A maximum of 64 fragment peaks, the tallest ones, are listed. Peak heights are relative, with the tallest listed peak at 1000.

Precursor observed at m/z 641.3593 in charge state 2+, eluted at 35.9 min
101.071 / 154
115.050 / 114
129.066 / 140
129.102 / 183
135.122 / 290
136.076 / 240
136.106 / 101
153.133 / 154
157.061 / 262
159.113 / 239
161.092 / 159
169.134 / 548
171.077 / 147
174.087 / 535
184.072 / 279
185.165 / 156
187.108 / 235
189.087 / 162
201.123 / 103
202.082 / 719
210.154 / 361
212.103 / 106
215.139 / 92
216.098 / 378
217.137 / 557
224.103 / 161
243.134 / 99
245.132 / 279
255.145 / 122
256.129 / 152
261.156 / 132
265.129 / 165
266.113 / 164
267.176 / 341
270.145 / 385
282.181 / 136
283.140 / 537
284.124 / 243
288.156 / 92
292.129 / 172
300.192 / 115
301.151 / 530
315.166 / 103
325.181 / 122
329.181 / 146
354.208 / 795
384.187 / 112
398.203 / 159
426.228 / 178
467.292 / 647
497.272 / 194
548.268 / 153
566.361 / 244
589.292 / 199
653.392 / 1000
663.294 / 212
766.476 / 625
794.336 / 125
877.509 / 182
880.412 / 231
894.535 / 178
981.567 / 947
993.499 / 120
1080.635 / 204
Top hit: NSVSQISVLSGGK[+6.0201]
Chance of being right: 99%
Other candidates: nothing close
Share of listed intensity explained: 62%
Bond coverage: 11 of 12
Source protein: Actin-related protein 2/3 complex subunit 1B (Arpc1b, Q9WV32)
Explained peaks:
101.071 / 154 "imm(Q)"
115.050 / 114 "internal GG"
129.066 / 140 "none"
129.102 / 183 "none"
135.122 / 290 "y1-H2O"
136.076 / 240 "none"
136.106 / 101 "y1-NH3"
153.133 / 154 "y1"
157.061 / 262 "none"
159.113 / 239 "internal SV-CO"
161.092 / 159 "none"
169.134 / 548 "none"
171.077 / 147 "none"
174.087 / 535 "a2"
184.072 / 279 "b2-H2O"
185.165 / 156 "none"
187.108 / 235 "internal SV"
189.087 / 162 "none"
201.123 / 103 "internal IS"
202.082 / 719 "b2"
210.154 / 361 "y2"
212.103 / 106 "none"
215.139 / 92 "none"
216.098 / 378 "internal SQ"
217.137 / 557 "none"
224.103 / 161 "none"
243.134 / 99 "none"
245.132 / 279 "none"
255.145 / 122 "none"
256.129 / 152 "none"
261.156 / 132 "none"
265.129 / 165 "none"
266.113 / 164 "none"
267.176 / 341 "y3"
270.145 / 385 "none"
282.181 / 136 "internal ISV-H2O"
283.140 / 537 "b3-H2O"
284.124 / 243 "b3-NH3"
288.156 / 92 "none"
292.129 / 172 "none"
300.192 / 115 "internal ISV"
301.151 / 530 "b3"
315.166 / 103 "internal VSQ"
325.181 / 122 "none"
329.181 / 146 "internal SQI"
354.208 / 795 "y4"
384.187 / 112 "none"
398.203 / 159 "none"
426.228 / 178 "none"
467.292 / 647 "y5"
497.272 / 194 "none"
548.268 / 153 "none"
566.361 / 244 "y6"
589.292 / 199 "none"
653.392 / 1000 "y7"
663.294 / 212 "none"
766.476 / 625 "y8"
794.336 / 125 "none"
877.509 / 182 "y9-NH3"
880.412 / 231 "none"
894.535 / 178 "y9"
981.567 / 947 "y10"
993.499 / 120 "none"
1080.635 / 204 "y11"

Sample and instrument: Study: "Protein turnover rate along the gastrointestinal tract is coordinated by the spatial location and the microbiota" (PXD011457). The sample under study is from Mus musculus. The sample: treatment: germ-free. The protein sample was treated with trypsin for digestion. Spectra were acquired by HCD fragmentation.